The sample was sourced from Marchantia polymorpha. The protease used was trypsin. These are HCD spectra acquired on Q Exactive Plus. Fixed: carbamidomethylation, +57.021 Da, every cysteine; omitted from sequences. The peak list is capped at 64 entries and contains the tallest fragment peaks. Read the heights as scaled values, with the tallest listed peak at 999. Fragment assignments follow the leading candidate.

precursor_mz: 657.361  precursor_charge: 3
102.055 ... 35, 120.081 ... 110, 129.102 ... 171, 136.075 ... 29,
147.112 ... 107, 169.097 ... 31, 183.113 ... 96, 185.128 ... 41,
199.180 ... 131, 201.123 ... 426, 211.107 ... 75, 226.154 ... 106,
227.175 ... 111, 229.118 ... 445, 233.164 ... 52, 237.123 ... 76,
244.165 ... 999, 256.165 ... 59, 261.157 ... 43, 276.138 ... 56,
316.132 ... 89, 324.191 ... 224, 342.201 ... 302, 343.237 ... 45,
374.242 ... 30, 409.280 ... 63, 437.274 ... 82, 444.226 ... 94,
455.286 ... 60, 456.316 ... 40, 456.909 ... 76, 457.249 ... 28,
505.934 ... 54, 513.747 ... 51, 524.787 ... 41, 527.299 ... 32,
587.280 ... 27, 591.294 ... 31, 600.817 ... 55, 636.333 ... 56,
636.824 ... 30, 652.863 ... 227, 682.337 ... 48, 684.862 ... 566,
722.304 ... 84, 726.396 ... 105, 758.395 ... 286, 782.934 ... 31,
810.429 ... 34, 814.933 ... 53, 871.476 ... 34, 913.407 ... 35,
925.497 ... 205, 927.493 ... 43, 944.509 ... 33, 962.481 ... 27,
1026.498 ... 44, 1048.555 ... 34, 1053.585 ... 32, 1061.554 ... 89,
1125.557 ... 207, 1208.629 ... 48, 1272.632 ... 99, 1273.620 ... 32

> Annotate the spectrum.
mz,ion
102.055,a1
120.081,imm(F)
129.102,y1-H2O
147.112,y1
169.097,internal PA
199.180,internal LL-CO
201.123,a2
211.107,b2-H2O
226.154,y2-H2O
227.175,internal LL
229.118,b2
233.164,internal LF-CO
244.165,y2
261.157,internal LF
276.138,internal M(ox)K
316.132,internal PAM(ox)
324.191,b3-H2O
342.201,b3
343.237,y3
374.242,internal LLF
437.274,b4-H2O
444.226,internal PAM(ox)K
455.286,b4
456.316,y4
527.299,y9(2+)
600.817,y10(2+)
636.333,y11(2+)
652.863,y12-CH4SO(2+)
682.337,internal PQEDIV
684.862,y12(2+)
726.396,y13-CH4SO(2+)
758.395,y13(2+)
782.934,y14-CH4SO(2+)
810.429,y7-H2O
814.933,y14(2+)
871.476,y15(2+)
925.497,y8
1053.585,y9

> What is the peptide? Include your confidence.
EVLLFPAM(ox)KPQEDIVPK (confidence 99%)

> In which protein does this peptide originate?
Lysine--tRNA ligase (AXG93_1862s1350, A0A176W7Y4), residues 604 to 620.